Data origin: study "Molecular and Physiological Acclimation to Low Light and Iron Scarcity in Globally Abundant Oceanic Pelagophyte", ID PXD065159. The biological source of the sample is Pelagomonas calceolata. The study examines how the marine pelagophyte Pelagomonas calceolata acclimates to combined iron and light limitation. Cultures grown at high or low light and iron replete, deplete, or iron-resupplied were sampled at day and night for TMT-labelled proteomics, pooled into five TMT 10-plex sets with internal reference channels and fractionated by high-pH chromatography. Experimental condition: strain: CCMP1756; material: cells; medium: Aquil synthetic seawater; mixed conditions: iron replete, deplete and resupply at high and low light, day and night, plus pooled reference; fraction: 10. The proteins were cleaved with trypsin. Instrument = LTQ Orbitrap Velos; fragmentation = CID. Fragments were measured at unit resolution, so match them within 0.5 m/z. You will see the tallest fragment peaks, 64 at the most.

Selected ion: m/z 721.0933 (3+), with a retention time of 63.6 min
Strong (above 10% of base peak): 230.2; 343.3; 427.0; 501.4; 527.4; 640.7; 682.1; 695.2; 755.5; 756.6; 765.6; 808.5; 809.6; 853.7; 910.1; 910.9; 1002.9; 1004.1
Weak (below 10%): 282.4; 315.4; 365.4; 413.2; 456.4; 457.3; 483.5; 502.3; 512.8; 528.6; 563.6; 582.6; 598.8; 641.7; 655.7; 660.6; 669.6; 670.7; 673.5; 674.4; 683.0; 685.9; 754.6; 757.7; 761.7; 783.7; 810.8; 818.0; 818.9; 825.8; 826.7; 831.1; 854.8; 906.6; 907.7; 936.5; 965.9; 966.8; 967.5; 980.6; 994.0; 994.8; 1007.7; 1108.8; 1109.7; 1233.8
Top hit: [+229.1629]-LLALDPLATAQPARPGTAR
Probability correct: 0.99
Modified residues: a TMT 6/10/11-plex tag on the N-terminus | Chemical formula: C93[13C]4H166N27[15N]O27 | Monoisotopic mass: 2160.2582 Da | Mass error: -0.0 ppm | Bond coverage: 8 of 18 | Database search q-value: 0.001 | Protein match: Myb-like domain-containing protein (PCAL00307_LOCUS18377, A0A7S4A477) | Protein positions: 57-75 | Species: Pelagomonas calceolata | Measured neutral mass: 2160.258 Da | Residues the ladder does not order: L4-D5, A8-T9, A10-R14, P15-R19
Assigned peaks: 501.4 [y5+]; 512.8 [y10++]; 598.8 [y12++]; 818.0 [y16++]; 853.7 [y17++]; 910.1 [y18++]; 343.3 [b1+]; 456.4 [b2+]; 527.4 [b3+]; 755.5 [b5+]; 427.0 [b6++]; 831.1 [b14++]; 808.5 [y8-NH3+]; 936.5 [y9-NH3+]; 502.3 [y5+ isotope]; 528.6 [b3+ isotope]; 756.6 [b5+ isotope]; 809.6 [y8-NH3+ isotope]